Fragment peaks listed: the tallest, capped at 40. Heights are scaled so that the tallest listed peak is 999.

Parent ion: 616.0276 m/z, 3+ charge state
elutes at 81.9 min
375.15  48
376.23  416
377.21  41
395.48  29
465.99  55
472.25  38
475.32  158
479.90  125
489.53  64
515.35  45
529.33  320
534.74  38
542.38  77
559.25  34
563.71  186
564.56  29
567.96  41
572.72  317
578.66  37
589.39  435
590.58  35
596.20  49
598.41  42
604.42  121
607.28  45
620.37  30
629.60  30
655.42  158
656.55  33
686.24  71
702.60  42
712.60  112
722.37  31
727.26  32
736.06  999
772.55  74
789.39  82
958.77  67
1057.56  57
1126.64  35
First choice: (+229.16)-IAGAIGPC(+45.99)VSLNVK(+229.16) - confident, 99%
PTMs: a TMT 6/10/11-plex tag on the N-terminus, methylthio (MMTS) blocking on C8 and a TMT 6/10/11-plex tag on K14
Formula: C76[13C]8H146N18[15N]2O21S2
Theoretical neutral mass: 1845.0622 Da
Matched intensity: 81%
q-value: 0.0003
Taxon: Homo sapiens
Neutral mass: 1845.061 Da
Order not shown by the fragments: I1-A4, P7-C8
Ions assigned: 376.23 = y1 +K(+229.16), 475.32 = y2 +V, 589.39 = y3 +N, 702.60 = y4 +L, 789.39 = y5 +S, 567.96 = y8^2+ +PC(+45.99)V, 542.38 = b4, 655.42 = b5 +I, 712.60 = b6 +G, 479.90 = b8^2+ +PC(+45.99), 1057.56 = b9 +V, 529.33 = b9^2+, 572.72 = b10^2+ +S, 736.06 = b13^2+ +LNV, 772.55 = y5-17, 1126.64 = b10-18, 563.71 = b10-18^2+, 620.37 = b11-18^2+, 377.21 = y1 M+1, 590.58 = y3 M+1, 656.55 = b5 M+1

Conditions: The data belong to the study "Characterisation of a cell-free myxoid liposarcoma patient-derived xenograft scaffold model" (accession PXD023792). Organism(s): Homo sapiens. The study builds a cell-free 3D model of myxoid liposarcoma by decellularising patient-derived xenograft tumours grown in nude mice. Mass spectrometry characterised the protein composition of the scaffolds (four replicates), which were then repopulated with sarcoma cells with or without FUS::DDIT3 expression and studied by RNA sequencing. Sample conditions: material: decellularised tumour scaffold; clinical group: myxoid liposarcoma. Proteolysis: trypsin. The measurements used Orbitrap Fusion as the mass spectrometer and CID for fragmentation. Expect fragment mass errors of up to 0.5 m/z.